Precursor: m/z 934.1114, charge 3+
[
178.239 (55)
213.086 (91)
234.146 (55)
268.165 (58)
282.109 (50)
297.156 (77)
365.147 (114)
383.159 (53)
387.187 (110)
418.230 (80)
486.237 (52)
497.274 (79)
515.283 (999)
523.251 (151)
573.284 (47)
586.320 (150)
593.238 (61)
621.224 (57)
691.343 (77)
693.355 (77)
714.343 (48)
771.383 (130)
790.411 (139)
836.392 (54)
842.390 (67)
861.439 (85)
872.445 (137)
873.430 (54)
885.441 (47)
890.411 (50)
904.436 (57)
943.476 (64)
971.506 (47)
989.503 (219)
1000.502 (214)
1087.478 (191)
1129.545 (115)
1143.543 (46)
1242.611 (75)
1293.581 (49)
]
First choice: AAAT[+79.9663]PEPAVAQPDSTALEGATGQAPPSSK (prob. 99%)
Modifications: phosphorylation on T4
Molecular formula: C115H187N32O47P
Mass error: +5.7 ppm
Intensity explained: 71%
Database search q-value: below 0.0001
From protein: CaM kinase-like vesicle-associated protein (Camkv, Q3UHL1)
Position in protein: 467-495
Observed mass: 2799.312 Da
Annotation: 213.086: internal-PD; 234.146: y2; 268.165: internal-PAV; 297.156: b4-H3PO4; 418.230: y4; 497.274: y5-H2O; 515.283: y5; 523.251: b6-H3PO4; 586.320: y6; 621.224: b6; 691.343: b8-H3PO4; 790.411: b9-H3PO4; 861.439: b10-H3PO4; 872.445: y9; 943.476: y10; 989.503: b11-H3PO4; 1000.502: y11; 1087.478: b11; 1129.545: y12; 1242.611: y13

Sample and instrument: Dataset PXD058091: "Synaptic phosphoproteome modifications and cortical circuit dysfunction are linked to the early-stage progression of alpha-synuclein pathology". organism=Mus musculus. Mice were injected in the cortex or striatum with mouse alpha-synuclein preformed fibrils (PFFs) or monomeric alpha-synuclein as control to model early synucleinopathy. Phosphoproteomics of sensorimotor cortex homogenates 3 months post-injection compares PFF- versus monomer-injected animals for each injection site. Cleavage enzyme: trypsin. Acquired on Orbitrap Fusion Lumos with HCD.